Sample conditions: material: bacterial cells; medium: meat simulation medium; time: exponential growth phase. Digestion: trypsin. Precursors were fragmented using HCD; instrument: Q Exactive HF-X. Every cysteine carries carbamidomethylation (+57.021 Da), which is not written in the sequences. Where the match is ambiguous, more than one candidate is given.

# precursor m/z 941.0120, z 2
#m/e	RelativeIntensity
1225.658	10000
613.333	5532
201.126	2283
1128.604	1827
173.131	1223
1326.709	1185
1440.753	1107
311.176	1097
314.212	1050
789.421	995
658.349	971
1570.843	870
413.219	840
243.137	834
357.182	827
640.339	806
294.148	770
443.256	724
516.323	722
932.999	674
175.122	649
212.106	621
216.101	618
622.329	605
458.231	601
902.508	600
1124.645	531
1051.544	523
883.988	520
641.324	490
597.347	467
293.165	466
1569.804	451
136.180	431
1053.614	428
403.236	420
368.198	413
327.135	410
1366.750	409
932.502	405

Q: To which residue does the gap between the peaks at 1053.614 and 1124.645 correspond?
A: Observed 71.031, residue mass 71.037, matched to alanine (A).

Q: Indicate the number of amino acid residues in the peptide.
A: 17 amino acid residues.

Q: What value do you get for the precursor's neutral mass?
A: Multiplying (m/z − 1.00728) by 2 gives a neutral mass of 1880.009 Da.

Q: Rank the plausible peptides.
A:
#1 NPVGFNQAIETIALHEK (high, 99%)

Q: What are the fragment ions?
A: 212.106 [b2], 293.165 [b3-H2O], 294.148 [b3-NH3], 311.176 [b3], 368.198 [b4], 413.219 [y3], 597.347 [y5], 883.988 [y16++], 932.502 [prec-NH3++], 932.999 [prec-NH3++ iso1], 1053.614 [y9], 1124.645 [y10], 1366.750 [y12], 1570.843 [y14]
Looks chimeric with: TVLENTPPELSADIIDR [z=2] - 175.122 [y1], 201.126 [b2], 314.212 [b3], 403.236 [y3], 443.256 [b4], 516.323 [y4], 658.349 [b6], 789.421 [y7], 902.508 [y8], 1128.604 [y10], 1225.658 [y11], 1326.709 [y12], 1440.753 [y13], 1569.804 [y14]